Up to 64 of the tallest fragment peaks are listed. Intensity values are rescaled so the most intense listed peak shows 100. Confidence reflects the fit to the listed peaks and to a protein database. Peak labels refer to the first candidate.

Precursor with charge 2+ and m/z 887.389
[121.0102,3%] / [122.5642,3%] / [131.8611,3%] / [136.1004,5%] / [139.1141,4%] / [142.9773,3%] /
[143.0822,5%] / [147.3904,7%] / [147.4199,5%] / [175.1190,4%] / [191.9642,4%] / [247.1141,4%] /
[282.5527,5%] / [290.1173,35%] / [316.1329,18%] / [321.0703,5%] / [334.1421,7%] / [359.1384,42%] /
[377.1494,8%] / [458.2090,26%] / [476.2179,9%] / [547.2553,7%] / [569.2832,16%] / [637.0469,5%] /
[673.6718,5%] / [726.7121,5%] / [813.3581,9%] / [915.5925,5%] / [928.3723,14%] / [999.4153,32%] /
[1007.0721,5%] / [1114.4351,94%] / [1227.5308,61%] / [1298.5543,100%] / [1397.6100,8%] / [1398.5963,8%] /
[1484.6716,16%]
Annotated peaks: 175.1190 y1, 569.2832 y4, 813.3581 y6, 928.3723 y7, 999.4153 y8, 1114.4351 y9, 1227.5308 y10, 1298.5543 y11, 1397.6100 y12, 1484.6716 y13, 143.0822 b1, 290.1173 b2, 377.1494 b3, 476.2179 b4, 547.2553 b5, 359.1384 b3-H2O, 458.2090 b4-H2O, 316.1329 internal M(+15.99)SV-H2O, 334.1421 internal M(+15.99)SV
Proposed peptide: (+43.01)-VM(+15.99)SVAIDADEDEHQR [probable, 85%]
PTMs: carbamylation on the N-terminus and oxidation on M2 | Elemental formula: C70H112N22O30S | Explained intensity: 86% | Bond coverage: 11 of 14

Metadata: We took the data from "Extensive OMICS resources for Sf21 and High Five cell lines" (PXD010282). The study's record names Spodoptera frugiperda and Trichoplusia ni. Experimental condition: strain: High Five; material: cells; extract: tryptic peptides, high pH reversed-phase prefractionated; method: MaxQuant Andromeda peak list, HCD FTMS. Digestion of the proteins employed trypsin. Processing: isotope clusters collapsed and converted to charge 1; other peaks left as measured.